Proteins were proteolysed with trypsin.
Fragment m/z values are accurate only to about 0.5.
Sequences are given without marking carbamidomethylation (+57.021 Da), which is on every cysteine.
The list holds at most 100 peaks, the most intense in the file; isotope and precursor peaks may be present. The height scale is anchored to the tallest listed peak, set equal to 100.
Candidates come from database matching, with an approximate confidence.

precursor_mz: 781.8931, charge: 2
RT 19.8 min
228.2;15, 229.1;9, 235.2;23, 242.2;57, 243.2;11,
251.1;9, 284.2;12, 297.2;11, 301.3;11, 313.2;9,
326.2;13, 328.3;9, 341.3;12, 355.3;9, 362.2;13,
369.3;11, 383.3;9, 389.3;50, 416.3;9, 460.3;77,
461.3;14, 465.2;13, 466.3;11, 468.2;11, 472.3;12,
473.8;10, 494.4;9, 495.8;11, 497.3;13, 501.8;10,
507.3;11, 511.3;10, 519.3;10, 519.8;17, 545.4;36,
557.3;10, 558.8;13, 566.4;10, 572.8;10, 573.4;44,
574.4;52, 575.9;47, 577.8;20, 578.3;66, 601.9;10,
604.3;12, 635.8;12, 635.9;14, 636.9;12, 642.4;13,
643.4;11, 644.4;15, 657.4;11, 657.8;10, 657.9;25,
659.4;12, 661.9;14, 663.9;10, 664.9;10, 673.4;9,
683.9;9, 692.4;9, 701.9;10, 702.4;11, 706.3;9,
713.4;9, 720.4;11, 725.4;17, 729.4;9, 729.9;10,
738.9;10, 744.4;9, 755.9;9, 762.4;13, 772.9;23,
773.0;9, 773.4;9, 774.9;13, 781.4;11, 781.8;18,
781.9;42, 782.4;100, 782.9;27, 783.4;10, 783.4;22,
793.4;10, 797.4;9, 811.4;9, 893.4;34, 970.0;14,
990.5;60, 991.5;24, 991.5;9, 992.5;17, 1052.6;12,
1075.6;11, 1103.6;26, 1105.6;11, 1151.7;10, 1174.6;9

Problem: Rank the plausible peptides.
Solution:
  LQFALPHETLYSGS (0.99)

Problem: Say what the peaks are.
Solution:
  242.2 b2
  389.3 b3
  460.3 b4
  461.3 b4 isotope
  495.8 y9++
  545.4 a5
  573.4 b5
  575.9 b10++
  642.4 a6
  725.4 y13++
  772.9 precursor-H2O++
  893.4 y8
  990.5 y9
  991.5 y9 isotope
  1103.6 y10
  1174.6 y11

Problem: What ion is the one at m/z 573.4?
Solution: For m/z 573.4, the assignment is b5: the first 5 residues (LQFAL), charge 1+.